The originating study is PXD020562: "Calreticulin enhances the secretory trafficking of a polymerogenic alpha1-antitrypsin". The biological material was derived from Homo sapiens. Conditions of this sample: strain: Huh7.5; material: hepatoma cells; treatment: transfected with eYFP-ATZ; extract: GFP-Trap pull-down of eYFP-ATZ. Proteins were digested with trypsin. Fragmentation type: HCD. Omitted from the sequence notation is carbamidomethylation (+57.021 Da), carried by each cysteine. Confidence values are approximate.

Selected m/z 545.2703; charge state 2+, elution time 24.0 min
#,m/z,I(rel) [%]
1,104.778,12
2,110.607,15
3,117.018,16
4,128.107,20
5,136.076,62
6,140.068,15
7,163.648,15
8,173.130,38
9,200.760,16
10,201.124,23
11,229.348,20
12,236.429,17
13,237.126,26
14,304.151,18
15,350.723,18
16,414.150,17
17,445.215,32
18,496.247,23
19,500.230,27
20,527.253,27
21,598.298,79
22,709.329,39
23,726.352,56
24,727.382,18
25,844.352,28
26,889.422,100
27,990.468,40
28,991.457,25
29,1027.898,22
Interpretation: VTYQAHQDK 99%
PTMs: none | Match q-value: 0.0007 | Protein match: Microsomal triglyceride transfer protein large subunit (MTTP, P55157) | Taxon: Homo sapiens | Measured neutral mass: 1088.526 Da
Fragment matches: 136.076: immonium Y, 173.130: a2, 201.124: b2, 445.215: y7(2+), 500.230: int(YQAH), 527.253: y4, 598.298: y5, 709.329: y6-NH3, 726.352: y6, 889.422: y7, 990.468: y8